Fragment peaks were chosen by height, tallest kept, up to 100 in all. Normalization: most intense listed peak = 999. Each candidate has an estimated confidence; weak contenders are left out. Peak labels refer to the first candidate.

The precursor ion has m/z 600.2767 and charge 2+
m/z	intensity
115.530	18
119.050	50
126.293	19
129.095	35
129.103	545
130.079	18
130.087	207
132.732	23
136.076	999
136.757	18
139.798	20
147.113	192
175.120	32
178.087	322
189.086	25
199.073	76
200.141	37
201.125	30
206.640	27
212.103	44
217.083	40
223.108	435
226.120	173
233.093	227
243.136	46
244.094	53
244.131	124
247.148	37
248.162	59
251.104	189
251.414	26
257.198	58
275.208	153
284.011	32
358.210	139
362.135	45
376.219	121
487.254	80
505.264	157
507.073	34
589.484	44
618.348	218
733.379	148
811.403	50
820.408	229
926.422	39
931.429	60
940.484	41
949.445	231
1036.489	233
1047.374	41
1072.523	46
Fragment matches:
147.113  y1 +K
248.162  y2 +T
376.219  y3 +Q
505.264  y4 +E
618.348  y5 +L
733.379  y6 +D
820.408  y7 +S
949.445  y8 +Q[Deamidated]
1036.489  y9 +S
251.104  b2 +YS
129.103  y1-H2O
130.087  y1-NH3
358.210  y3-H2O
487.254  y4-H2O
233.093  b2-H2O
362.135  b3-H2O
223.108  a2
189.086  internal SQ[Deamidated]-CO
199.073  internal SQ[Deamidated]-H2O
217.083  internal SQ[Deamidated]
243.136  internal LE
136.076  imm Y
Top hit: YSQ[Deamidated]SDLEQTK
Posterior probability: 99%
Formula: C50H78N12O22
Precursor error: +2.9 ppm
Matched intensity: 73%
Bond coverage: 9 of 9
Protein match: Structural maintenance of chromosomes protein 1A (SMC1A, Q14683)
Location: 714-723
Species: Homo sapiens

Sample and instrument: Organism(s): Homo sapiens. Protein digestion was performed with trypsin. Which fragmentation method? HCD.